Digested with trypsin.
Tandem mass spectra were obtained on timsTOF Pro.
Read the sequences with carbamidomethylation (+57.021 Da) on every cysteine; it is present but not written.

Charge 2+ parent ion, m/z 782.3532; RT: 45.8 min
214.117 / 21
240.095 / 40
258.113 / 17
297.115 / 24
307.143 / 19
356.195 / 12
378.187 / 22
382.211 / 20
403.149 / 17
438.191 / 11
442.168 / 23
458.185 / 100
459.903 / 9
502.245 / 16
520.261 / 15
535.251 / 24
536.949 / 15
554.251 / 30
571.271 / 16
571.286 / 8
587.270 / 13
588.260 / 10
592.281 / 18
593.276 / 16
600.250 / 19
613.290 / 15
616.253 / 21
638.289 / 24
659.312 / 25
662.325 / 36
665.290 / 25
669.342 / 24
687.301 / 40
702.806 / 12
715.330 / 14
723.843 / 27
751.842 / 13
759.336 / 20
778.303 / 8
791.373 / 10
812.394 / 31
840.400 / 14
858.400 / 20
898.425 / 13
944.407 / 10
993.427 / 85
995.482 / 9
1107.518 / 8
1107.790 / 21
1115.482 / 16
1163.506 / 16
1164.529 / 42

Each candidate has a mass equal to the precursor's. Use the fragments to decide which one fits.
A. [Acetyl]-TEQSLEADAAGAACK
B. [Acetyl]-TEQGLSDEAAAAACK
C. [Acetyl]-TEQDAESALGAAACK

B fits best.

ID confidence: 0.99
Peaks accounted for:
214.117	internal AAA
307.143	y2
378.187	y3
403.149	internal SDEA
458.185	b4
520.261	y5
554.251	b5-17
571.271	b5
662.325	y7
791.373	y8
993.427	y10
1115.482	b11